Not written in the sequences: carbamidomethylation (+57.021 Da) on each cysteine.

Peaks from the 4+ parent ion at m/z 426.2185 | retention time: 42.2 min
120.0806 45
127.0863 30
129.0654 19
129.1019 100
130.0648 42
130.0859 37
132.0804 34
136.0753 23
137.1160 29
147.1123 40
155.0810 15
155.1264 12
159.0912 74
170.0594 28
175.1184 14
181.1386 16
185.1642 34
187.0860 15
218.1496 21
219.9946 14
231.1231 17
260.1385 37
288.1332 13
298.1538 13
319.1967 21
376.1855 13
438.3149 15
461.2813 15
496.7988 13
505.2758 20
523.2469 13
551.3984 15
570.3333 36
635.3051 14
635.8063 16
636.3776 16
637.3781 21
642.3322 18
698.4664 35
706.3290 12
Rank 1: TWKQICDKHWTAK (very strong, 99%)
Chemical formula: C77H116N22O20S
Mass error: -0.5 ppm
Source protein: Lysyl oxidase homolog 2 (LOXL2, Q9Y4K0)
Taxon: Homo sapiens
Stretches of unproven order: T1-W2, K3-I5, C6-K8
Assignments: 129.1019 y1-H2O, 130.0859 y1-NH3, 147.1123 y1, 159.0912 Imm-W, 218.1496 y2, 260.1385 a2, 288.1332 b2, 319.1967 y3, 505.2758 y4, 523.2469 y8++, 635.3051 y10-NH3++, 635.8063 y10-NH3++ isotope, 642.3322 y5

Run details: In terms of species, the sample is from Homo sapiens. Conditioned medium (secretome) from SILAC-labelled POPX2-knockdown and control MDA-MB-231 cells, mixed, fractionated into 10 fractions, digested and analysed by LC-MS/MS on a Q Exactive. Sample conditions: strain: MDA-MB-231; material: conditioned medium (secretome); method: SILAC, Q Exactive. Digestion enzyme: trypsin. Precursor fragmentation: HCD.